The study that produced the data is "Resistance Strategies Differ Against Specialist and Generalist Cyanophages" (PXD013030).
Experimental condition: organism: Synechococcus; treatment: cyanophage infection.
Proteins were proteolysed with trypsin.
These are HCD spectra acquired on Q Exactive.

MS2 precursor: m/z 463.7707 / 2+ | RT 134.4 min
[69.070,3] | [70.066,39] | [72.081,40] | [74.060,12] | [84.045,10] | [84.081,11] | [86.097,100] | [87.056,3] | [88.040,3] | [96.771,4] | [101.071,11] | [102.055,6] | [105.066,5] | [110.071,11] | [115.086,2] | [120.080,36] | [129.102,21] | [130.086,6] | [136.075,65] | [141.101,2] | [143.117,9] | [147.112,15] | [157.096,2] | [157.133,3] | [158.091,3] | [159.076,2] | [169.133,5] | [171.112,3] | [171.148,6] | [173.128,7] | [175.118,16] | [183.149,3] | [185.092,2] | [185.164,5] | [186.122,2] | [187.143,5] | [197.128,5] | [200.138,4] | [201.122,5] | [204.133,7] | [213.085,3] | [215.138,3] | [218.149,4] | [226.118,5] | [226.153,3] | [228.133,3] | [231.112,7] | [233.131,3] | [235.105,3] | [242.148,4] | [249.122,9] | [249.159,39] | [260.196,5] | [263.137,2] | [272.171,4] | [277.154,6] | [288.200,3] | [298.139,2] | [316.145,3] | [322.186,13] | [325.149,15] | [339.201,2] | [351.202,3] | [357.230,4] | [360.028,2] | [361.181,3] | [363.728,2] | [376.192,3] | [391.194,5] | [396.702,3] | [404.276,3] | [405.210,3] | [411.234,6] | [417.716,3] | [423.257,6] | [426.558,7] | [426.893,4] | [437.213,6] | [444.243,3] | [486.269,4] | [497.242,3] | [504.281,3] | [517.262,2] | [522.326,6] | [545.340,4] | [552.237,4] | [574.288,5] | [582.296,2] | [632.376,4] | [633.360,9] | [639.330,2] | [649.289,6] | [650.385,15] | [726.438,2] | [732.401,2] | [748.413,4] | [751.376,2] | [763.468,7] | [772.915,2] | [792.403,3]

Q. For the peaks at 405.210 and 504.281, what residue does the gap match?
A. The spacing comes out at 99.071. That corresponds to valine (V), residue mass 99.068.

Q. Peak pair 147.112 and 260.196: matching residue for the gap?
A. gap=113.084; residue=leucine or isoleucine (L/I); residue mass=113.084

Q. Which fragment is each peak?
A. 72.081 [immonium V], 84.045 [immonium Q-NH3], 84.081 [immonium K-NH3], 86.097 [immonium L/I], 101.071 [immonium Q], 129.102 [y1-H2O], 130.086 [y1-NH3], 136.075 [immonium Y], 147.112 [y1], 200.138 [int(QV-CO)], 228.133 [int(QV)], 242.148 [int(LQ)], 249.159 [a2], 260.196 [y2], 263.137 [int(VY)], 277.154 [b2], 391.194 [int(QVY)], 405.210 [b3], 423.257 [y3], 486.269 [b4-H2O], 504.281 [b4], 522.326 [y4], 633.360 [y5-NH3], 650.385 [y5], 763.468 [y6]

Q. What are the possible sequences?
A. YLQVYLK (confidence 0.99)